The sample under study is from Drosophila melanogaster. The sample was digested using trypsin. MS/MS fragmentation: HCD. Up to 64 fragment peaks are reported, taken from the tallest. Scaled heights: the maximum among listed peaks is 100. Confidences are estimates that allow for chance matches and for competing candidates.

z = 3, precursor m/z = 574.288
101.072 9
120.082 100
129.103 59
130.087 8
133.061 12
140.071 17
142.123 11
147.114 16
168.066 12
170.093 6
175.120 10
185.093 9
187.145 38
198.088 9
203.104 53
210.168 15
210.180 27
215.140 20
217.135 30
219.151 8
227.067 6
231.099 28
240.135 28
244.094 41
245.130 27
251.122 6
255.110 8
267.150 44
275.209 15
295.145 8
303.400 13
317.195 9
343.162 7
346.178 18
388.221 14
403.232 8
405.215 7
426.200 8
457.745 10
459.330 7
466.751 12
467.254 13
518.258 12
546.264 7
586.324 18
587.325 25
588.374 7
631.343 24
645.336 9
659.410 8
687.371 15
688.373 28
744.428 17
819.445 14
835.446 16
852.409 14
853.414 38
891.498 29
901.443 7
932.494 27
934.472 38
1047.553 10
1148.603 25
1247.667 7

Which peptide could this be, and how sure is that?
TEDQVTIDC(+57.02)AEAIKK
Confidence: firm

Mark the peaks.
129.10 is y1-H2O | 203.10 is a2 | 934.47 is y8 | 688.37 is y12++ | 231.10 is b2 | 1148.60 is y10 | 147.11 is y1 | 275.21 is y2 | 819.45 is y7 | 1047.55 is y9 | 101.07 is Q immonium | 659.41 is y6 | 130.09 is y1-NH3 | 459.33 is y4 | 588.37 is y5 | 343.16 is internal-DQV | 1247.67 is y11

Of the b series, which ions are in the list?
b2.